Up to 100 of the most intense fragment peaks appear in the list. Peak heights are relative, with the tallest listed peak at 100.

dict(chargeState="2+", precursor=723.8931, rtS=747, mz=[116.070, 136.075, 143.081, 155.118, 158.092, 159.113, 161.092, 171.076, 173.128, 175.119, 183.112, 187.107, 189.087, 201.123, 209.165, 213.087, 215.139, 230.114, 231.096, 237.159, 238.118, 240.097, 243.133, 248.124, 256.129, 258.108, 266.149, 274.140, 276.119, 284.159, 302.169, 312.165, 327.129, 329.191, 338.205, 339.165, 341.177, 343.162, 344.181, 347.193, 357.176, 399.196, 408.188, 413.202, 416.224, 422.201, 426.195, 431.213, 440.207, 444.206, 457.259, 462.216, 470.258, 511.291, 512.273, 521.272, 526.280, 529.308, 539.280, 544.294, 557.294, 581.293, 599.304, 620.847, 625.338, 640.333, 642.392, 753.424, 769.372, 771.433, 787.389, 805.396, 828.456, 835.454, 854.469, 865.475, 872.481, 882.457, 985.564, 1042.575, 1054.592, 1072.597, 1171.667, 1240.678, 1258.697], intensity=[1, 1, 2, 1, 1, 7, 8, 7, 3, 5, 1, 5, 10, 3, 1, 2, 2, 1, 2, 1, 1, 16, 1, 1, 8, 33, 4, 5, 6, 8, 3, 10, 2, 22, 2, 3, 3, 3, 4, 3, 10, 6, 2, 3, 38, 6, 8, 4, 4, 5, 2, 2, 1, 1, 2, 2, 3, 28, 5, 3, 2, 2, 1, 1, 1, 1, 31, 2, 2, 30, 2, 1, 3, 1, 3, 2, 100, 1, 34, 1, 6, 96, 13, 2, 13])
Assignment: TSSVSITEIISPGR, 0.99
Elemental formula: C61H107N17O23
Explained intensity: 85%
Cleavages seen: 11 of 13
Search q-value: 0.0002
Neutral mass: 1445.772 Da
Interpreted peaks: 872.481 y8, 1072.597 y10, 416.224 y4, 985.564 y9, 258.108 b3-H2O, 642.392 y6, 771.433 y7, 529.308 y5, 329.191 y3, 1258.697 y12, 1171.667 y11, 357.176 b4-H2O, 189.087 b2, 312.165 y3-NH3, 284.159 int. SIT-H2O, 256.129 int. SSV-H2O, 161.092 a2, 171.076 b2-H2O, 159.113 int. SV-CO, 276.119 b3, 399.196 y4-NH3, 1054.592 y10-H2O, 444.206 b5-H2O, 274.140 int. SSV, 175.119 y1, 187.107 int. SV, 344.181 int. ITE, 431.213 int. SITE, 302.169 int. SIT, 854.469 y8-H2O, 201.123 int. SI, 173.128 int. SI-CO, 231.096 int. TE, 462.216 b5, 753.424 y7-H2O, 1240.678 y12-H2O, 557.294 b6-H2O, 213.087 int. TE-H2O, 215.139 int. IT, 787.389 b8-H2O, 243.133 int. EI, 183.112 int. SI-H2O, 620.847 y12-H2O++, 805.396 b8, 248.124 a3, 158.092 y1-NH3

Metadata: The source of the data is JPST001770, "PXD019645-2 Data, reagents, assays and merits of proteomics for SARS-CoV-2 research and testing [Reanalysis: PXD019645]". Digestion: trypsin. The data come from Orbitrap Fusion Lumos.